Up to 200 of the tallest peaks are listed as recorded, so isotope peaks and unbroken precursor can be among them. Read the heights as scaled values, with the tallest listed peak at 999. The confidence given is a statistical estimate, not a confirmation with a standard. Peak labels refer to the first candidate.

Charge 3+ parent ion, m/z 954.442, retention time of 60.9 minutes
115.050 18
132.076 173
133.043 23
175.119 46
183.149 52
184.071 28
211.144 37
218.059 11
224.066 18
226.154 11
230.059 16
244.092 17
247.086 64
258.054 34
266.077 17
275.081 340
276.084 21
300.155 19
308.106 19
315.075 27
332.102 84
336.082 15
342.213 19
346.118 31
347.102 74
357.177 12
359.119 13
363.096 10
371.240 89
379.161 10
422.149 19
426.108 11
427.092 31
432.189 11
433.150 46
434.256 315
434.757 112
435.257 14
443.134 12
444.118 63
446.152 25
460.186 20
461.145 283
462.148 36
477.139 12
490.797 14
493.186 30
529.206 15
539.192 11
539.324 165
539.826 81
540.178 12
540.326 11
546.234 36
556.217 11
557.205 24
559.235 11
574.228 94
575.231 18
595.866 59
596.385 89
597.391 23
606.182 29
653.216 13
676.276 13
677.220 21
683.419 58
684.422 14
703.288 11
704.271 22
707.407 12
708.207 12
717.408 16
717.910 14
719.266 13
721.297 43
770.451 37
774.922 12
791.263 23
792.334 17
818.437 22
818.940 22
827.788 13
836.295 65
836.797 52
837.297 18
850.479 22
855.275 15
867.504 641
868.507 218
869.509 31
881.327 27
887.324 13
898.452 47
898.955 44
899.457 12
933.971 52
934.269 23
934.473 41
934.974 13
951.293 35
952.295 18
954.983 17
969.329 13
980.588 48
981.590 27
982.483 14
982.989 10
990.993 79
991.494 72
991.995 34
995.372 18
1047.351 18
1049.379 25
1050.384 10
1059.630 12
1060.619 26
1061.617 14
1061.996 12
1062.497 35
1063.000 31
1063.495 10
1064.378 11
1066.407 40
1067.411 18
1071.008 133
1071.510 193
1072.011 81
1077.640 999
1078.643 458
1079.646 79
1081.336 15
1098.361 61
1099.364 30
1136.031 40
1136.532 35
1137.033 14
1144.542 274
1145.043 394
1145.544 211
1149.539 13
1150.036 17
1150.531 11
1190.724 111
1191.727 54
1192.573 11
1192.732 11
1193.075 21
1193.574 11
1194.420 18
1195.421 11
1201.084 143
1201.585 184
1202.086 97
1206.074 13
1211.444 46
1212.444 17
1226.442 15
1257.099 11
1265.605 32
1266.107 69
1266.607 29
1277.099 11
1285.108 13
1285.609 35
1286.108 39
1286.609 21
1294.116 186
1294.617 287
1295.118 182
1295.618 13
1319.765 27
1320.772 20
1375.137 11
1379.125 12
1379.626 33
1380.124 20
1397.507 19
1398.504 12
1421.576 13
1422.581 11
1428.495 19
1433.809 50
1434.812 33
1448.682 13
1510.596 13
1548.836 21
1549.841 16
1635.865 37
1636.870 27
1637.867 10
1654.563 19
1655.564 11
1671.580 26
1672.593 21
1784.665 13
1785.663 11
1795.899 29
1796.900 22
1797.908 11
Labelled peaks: 133.043 immonium C(cam), 175.119 y1, 183.149 internal LP-CO, 211.144 internal LP, 218.059 internal C[+57.0215]G, 226.154 internal PK, 244.092 internal NE, 247.086 a2, 258.054 b2-NH3, 275.081 b2, 276.084 b2+i, 300.155 internal GEI, 308.106 internal FC[+57.0215], 315.075 b3-NH3, 332.102 b3, 342.213 y6^2, 346.118 internal C[+57.0215]NA, 347.102 internal C[+57.0215]GE, 357.177 internal NEL, 359.119 internal DNE, 363.096 internal C[+57.0215]SD, 371.240 y3, 422.149 internal FC[+57.0215]N, 433.150 a4, 434.256 y8^2, 434.757 y8^2+i, 435.257 y8^2+2i, 443.134 b4-H2O, 444.118 b4-NH3, 446.152 internal SDNE, 460.186 internal C[+57.0215]GEI, 461.145 b4, 462.148 b4+i, 477.139 internal C[+57.0215]SDN, 490.797 y9^2, 493.186 internal FC[+57.0215]NA, 539.324 y10^2, 539.826 y10^2+i, 540.326 y10^2+2i, 546.234 a5, 556.217 b5-H2O, 557.205 b5-NH3, 574.228 b5, 575.231 b5+i, 595.866 y11^2, 596.385 y5, 597.391 y5+i, 683.419 y6, 684.422 y6+i, 703.288 b6-H2O, 704.271 b6-NH3, 717.408 y13^2, 717.910 y13^2+i, 721.297 b6, 770.451 y7, 774.922 y14^2, 818.437 y15^2, 818.940 y15^2+i, 850.479 y8-NH3, 867.504 y8, 868.507 y8+i, 869.509 y8+2i, 881.327 b7, 898.452 y16^2, 898.955 y16^2+i, 899.457 y16^2+2i, 933.971 y17^2, 934.473 y17^2+i, 934.974 y17^2+2i, 980.588 y9, 981.590 y9+i, 982.483 y18-NH3^2, 982.989 y18-NH3^2+i, 990.993 y18^2, 991.494 y18^2+i, 991.995 y18^2+2i, 995.372 b8, 1049.379 b9-NH3, 1050.384 b9-NH3+i, 1059.630 y10-H2O, 1060.619 y10-NH3, 1061.617 y10-NH3+i, 1061.996 y19-H2O^2, 1062.497 y19-NH3^2, 1063.000 y19-NH3^2+i, 1063.495 y19-NH3^2+2i, 1066.407 b9, 1067.411 b9+i, 1071.008 y19^2, 1071.510 y19^2+i, 1072.011 y19^2+2i, 1077.640 y10, 1078.643 y10+i, 1079.646 y10+2i, 1136.031 y20-NH3^2, 1136.532 y20-NH3^2+i, 1137.033 y20-NH3^2+2i, 1144.542 y20^2, 1145.043 y20^2+i, 1145.544 y20^2+2i, 1190.724 y11, 1191.727 y11+i, 1192.573 y21-NH3^2, 1192.732 y11+2i, 1193.075 y21-NH3^2+i, 1193.574 y21-NH3^2+2i, 1201.084 y21^2, 1201.585 y21^2+i, 1202.086 y21^2+2i, 1226.442 b10, 1257.099 y22-NH3^2, 1265.605 y22^2, 1266.107 y22^2+i, 1266.607 y22^2+2i, 1285.108 y23-H2O^2, 1285.609 y23-NH3^2, 1286.108 y23-NH3^2+i, 1286.609 y23-NH3^2+2i, 1294.116 y23^2, 1294.617 y23^2+i, 1295.118 y23^2+2i, 1295.618 y23^2+3i, 1319.765 y12, 1320.772 y12+i, 1428.495 b12, 1433.809 y13, 1434.812 y13+i, 1548.836 y14, 1549.841 y14+i, 1635.865 y15, 1636.870 y15+i, 1637.867 y15+2i, 1654.563 b14-NH3, 1655.564 b14-NH3+i, 1671.580 b14, 1672.593 b14+i, 1784.665 b15, 1785.663 b15+i, 1795.899 y16, 1796.900 y16+i, 1797.908 y16+2i
Best candidate: NC[+57.0215]GEIFC[+57.0215]NAC[+57.0215]SDNELPLPSSPKPVR (99%)
Mods: carbamidomethylation on C2, carbamidomethylation on C7 and carbamidomethylation on C10 | Molecular formula: C119H189N35O41S3 | Monoisotopic mass: 2860.2942 Da | Backbone bonds with an ion: 21 of 24 | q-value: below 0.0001 | Protein match: RUN and FYVE domain-containing protein 2 (RUFY2, Q8WXA3) | Position in protein: 564-588 | Taxon: Homo sapiens | Measured neutral mass: 2860.304 Da | Stretches of unproven order: N1-C2, P21-K22, P23-V24

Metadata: In terms of species, the sample is from Homo sapiens. Peptides were generated by digestion with trypsin. The fragmentation method was HCD, and the measurements were made on Orbitrap Fusion Lumos.